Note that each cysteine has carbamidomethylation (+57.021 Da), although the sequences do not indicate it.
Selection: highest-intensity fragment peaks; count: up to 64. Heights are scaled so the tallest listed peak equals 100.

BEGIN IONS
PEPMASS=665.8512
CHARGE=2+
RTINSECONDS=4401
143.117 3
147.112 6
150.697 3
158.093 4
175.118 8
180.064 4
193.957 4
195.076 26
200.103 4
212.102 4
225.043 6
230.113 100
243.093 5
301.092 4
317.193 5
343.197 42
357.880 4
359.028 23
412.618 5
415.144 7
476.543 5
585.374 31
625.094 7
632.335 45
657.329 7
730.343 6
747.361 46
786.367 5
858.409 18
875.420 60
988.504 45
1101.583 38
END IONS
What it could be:
- TQLLQDSVEAAR	99%
Modified residues: none; Formula: C55H95N17O21; Error: -0.7 ppm; Protein: ATP synthase subunit b (atpF, Q6MGM3); Position in protein: 150-161; Taxon: Bdellovibrio bacteriovorus
Ions assigned:
158.093: y1-NH3
175.118: y1
212.102: b2-H2O
230.113: b2
317.193: y3
343.197: b3
632.335: y6
747.361: y7
875.420: y8
988.504: y9
1101.583: y10

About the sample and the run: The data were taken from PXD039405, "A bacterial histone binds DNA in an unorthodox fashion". The digestion used trypsin. Fragmentation by HCD.